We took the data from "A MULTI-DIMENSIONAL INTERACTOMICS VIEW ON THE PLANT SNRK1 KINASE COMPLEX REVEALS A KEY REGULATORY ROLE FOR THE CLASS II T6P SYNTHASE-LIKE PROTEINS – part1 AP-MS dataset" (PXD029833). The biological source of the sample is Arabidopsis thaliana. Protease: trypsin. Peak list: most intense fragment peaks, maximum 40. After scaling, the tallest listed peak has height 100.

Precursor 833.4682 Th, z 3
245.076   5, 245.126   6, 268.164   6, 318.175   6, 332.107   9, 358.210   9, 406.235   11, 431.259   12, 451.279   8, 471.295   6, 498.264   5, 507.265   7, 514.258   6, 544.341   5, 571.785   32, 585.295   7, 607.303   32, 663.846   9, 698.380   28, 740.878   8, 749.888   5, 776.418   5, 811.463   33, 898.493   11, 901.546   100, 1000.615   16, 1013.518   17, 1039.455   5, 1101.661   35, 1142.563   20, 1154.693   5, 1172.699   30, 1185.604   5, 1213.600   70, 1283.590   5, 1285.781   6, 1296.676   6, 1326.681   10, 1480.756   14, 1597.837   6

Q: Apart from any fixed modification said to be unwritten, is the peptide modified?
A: None to report.

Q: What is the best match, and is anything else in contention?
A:
1. RELDALLSDEALATVPFLILGNK 0.99

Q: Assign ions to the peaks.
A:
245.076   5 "int DE", 245.126   6 "int PF", 268.164   6 "?", 318.175   6 "y_3", 332.107   9 "int SDE", 358.210   9 "int PFL", 406.235   11 "b_7++", 431.259   12 "y_4", 451.279   8 "y_8++", 471.295   6 "int PFLI", 498.264   5 "b_9-H2O++", 507.265   7 "b_9++", 514.258   6 "b_4", 544.341   5 "y_5", 571.785   32 "b_10++", 585.295   7 "b_5", 607.303   32 "b_11++", 663.846   9 "b_12++", 698.380   28 "b_6", 740.878   8 "b_14-H2O++", 749.888   5 "b_14++", 776.418   5 "?", 811.463   33 "b_7", 898.493   11 "b_8", 901.546   100 "y_8", 1000.615   16 "y_9", 1013.518   17 "b_9", 1039.455   5 "?", 1101.661   35 "y_10", 1142.563   20 "b_10", 1154.693   5 "y_11-H2O", 1172.699   30 "y_11", 1185.604   5 "a_11", 1213.600   70 "b_11", 1283.590   5 "?", 1285.781   6 "y_12", 1296.676   6 "?", 1326.681   10 "b_12", 1480.756   14 "b_14-H2O", 1597.837   6 "b_15"